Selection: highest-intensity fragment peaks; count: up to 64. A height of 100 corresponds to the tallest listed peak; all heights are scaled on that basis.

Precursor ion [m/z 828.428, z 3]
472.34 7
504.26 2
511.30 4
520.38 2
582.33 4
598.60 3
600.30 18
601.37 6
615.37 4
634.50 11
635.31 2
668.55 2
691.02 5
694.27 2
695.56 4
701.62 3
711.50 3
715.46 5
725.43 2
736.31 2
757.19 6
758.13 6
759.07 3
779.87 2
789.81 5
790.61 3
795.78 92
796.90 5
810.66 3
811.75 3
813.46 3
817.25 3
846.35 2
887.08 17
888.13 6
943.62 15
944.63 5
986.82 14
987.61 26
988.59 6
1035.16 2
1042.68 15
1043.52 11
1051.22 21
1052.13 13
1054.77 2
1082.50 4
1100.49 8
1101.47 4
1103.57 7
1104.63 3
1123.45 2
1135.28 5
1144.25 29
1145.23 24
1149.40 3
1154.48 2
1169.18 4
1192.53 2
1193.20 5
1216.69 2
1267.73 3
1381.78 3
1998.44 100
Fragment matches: 795.78 y21(3+), 1144.25 y20(2+), 1051.22 y18(2+), 600.30 y5, 887.08 y15(2+), 943.62 y8 or y16(2+), 986.82 y17(2+), 634.50 b12(2+), 1103.57 y9, 472.34 y4, 601.37 y5 13C, 715.46 y6, 691.02 b13(2+), 582.33 y5-18, 511.30 b5, 1169.18 b21(2+), 1082.50 b10, 711.50 b7, 1267.73 b12, 701.62 y12(2+), 1216.69 y10
ID: VPSVQSIEELNALC[Carbamidomethyl]IDDKPVEK (99%)
Bond coverage: 12 of 21 | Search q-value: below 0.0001 | Protein match: 28S ribosomal protein S7, mitochondrial (CGI_10026789, K1QWE2) | Position in protein: 40-61 | Organism: Magallana gigas

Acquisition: Sample: Magallana gigas. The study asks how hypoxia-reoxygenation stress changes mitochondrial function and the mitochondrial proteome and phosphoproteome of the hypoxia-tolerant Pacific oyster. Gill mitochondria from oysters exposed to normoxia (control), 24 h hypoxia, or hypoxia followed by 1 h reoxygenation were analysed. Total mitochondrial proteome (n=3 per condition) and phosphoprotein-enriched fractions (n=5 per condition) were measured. The peptides result from digestion with trypsin. MS2 resolution: low (0.5 m/z tolerance).